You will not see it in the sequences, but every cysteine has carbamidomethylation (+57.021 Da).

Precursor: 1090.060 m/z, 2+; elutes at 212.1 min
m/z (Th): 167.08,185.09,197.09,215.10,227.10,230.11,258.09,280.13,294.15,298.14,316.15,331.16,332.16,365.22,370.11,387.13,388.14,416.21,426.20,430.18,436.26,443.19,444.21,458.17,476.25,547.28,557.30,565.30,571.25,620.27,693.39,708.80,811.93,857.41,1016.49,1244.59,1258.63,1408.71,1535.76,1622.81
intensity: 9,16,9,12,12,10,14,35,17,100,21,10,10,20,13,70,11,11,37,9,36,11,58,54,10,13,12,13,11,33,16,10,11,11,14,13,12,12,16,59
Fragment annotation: 197.09 [b2-H2O]; 215.10 [b2]; 230.11 [int(TQ)]; 298.14 [b3-H2O]; 316.15 [b3]; 331.16 [int(TTQ)]; 365.22 [y3]; 416.21 [a4]; 426.20 [b4-H2O]; 436.26 [y4]; 444.21 [b4]; 476.25 [int(KEAF)]; 547.28 [y5-H2O]; 557.30 [b5]; 565.30 [y5]; 693.39 [y6]; 811.93 [y14(2+)]; 1016.49 [b9]; 1244.59 [b11]; 1622.81 [y14]
Plausible peptides: {"[Acetyl]-ATTQISKDELDELKEAFAK": "99%"}
Molecular formula: C95H155N23O35 | Matched intensity: 56% | Backbone bonds with an ion: 10 of 18 | Source protein: Plastin-3 (PLS3, P13797) | Residues: 5-23 | Observed mass: 2178.105 Da | Order not fixed by the main ion series: A1-T2, S6-E9, L10-D11, E12-L13, F17-K19

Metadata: The origin of the sample is Homo sapiens. Sample conditions: material: ectopic endometriotic stromal cells; method: SILAC spike-in standard, Q Exactive LC-MS/MS. Precursor fragmentation: HCD.